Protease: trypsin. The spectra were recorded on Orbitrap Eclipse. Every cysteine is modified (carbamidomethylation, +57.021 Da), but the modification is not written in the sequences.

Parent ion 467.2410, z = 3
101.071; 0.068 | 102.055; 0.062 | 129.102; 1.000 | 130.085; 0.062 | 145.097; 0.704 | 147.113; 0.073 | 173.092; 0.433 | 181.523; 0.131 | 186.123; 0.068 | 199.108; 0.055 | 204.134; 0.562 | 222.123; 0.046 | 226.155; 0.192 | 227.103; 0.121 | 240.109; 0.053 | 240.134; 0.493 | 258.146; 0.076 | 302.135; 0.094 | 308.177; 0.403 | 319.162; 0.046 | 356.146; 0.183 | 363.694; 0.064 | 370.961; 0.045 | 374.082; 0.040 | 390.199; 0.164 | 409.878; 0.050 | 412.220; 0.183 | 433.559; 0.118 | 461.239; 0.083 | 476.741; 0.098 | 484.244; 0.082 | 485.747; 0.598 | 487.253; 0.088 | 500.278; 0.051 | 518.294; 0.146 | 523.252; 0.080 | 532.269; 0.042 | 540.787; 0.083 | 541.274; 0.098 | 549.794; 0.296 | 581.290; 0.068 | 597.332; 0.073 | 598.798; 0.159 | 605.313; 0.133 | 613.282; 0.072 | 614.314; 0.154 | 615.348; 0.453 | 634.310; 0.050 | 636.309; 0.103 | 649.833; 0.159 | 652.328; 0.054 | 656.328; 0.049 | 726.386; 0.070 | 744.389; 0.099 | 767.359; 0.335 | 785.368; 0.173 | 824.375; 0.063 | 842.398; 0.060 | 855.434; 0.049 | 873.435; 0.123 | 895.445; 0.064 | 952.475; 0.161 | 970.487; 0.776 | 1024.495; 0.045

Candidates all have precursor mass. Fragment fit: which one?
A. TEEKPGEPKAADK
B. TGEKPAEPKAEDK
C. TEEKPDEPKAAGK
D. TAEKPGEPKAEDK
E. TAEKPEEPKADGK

E. Tally of matched b and y ions: 2 for A, 2 for B, 4 for C, 9 for D and 19 for E.

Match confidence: high
Fragment annotation:
imm. E: 102.055
y1-H2O: 129.102
y1-NH3: 130.085
a2: 145.097
y1: 147.113
b2: 173.092
y2-H2O: 186.123
int. PE-CO: 199.108
y2: 204.134
int. KP: 226.155
int. PE: 227.103
int. EK-H2O: 240.134
int. EK: 258.146
b3: 302.135
y6^2+: 308.177
y3: 319.162
int. PEE: 356.146
y7-H2O^2+: 363.694
y4: 390.199
y11^3+: 409.878
b4-H2O: 412.220
y12^3+: 433.559
precursor-H2O^3+: 461.239
y9-H2O^2+: 476.741
int. EKPE: 484.244
y9^2+: 485.747
y5: 518.294
y10-H2O^2+: 540.787
y10^2+: 549.794
int. PEEPK: 581.290
y6-H2O: 597.332
b11^2+: 598.798
y11-H2O^2+: 605.313
y11^2+: 614.314
y6: 615.348
y12^2+: 649.833
int. PEEPKA: 652.328
b6: 656.328
y7-H2O: 726.386
y7: 744.389
b7-H2O: 767.359
b7: 785.368
y8: 873.435
y9-H2O: 952.475
y9: 970.487